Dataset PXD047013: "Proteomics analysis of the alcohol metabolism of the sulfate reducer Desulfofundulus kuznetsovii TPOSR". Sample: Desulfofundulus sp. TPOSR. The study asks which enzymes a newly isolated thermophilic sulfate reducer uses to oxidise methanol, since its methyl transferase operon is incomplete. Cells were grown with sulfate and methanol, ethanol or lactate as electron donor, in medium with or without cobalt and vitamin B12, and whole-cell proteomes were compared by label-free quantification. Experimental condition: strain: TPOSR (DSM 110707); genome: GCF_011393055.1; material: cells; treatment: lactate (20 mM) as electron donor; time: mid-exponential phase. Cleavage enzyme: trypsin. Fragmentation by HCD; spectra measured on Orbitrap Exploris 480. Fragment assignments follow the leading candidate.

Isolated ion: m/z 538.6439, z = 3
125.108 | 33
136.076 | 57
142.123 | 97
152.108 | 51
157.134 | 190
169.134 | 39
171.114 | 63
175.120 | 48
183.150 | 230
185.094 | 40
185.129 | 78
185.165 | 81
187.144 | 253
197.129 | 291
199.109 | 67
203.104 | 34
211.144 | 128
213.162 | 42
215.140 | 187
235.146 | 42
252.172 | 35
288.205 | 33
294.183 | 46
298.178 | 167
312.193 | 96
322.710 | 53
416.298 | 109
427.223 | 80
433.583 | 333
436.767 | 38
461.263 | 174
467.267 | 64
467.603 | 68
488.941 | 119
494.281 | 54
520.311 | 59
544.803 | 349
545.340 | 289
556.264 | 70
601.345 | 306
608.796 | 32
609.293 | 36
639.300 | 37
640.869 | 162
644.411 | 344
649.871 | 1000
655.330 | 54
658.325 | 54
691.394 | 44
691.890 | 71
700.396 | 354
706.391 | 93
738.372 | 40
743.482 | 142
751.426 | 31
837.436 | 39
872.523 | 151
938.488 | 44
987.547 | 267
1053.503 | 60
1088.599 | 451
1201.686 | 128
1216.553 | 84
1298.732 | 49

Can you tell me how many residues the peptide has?
The peptide has 14 residues.

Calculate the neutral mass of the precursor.
First m/z − 1.00728, then × 3: 1612.910 Da.

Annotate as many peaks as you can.
171.114 [internal TP-CO] | 175.120 [y1] | 183.150 [internal PL-CO] | 185.094 [internal TT-H2O] | 187.144 [a2] | 197.129 [b2-H2O] | 199.109 [internal TP] | 203.104 [internal TT] | 211.144 [internal PL] | 215.140 [b2] | 288.205 [y2] | 294.183 [internal TPL-H2O] | 298.178 [b3-H2O] | 312.193 [internal TPL] | 322.710 [y5++] | 416.298 [y3] | 427.223 [internal PLTD] | 433.583 [y11+++] | 436.767 [y7++] | 467.267 [y12+++] | 467.603 [y12+++ isotope] | 494.281 [y8++] | 544.803 [y9++] | 545.340 [y4] | 556.264 [internal PLTDE] | 601.345 [y10++] | 640.869 [y11-H2O++] | 644.411 [y5] | 649.871 [y11++] | 655.330 [internal PLTDEV] | 691.394 [y12-H2O++] | 691.890 [y12-NH3++] | 700.396 [y12++] | 743.482 [y6] | 872.523 [y7] | 987.547 [y8] | 1088.599 [y9] | 1201.686 [y10] | 1298.732 [y11]

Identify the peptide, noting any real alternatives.
LTTPLTDEVVEKLR
P(correct): 0.99
Another precursor seems to contribute: ALIVYDTMWGSTKK/3 at m/z 538.29, with 185.129 [b2] | 520.311 [y5] | 706.391 [y6] | 837.436 [y7] | 1053.503 [y9]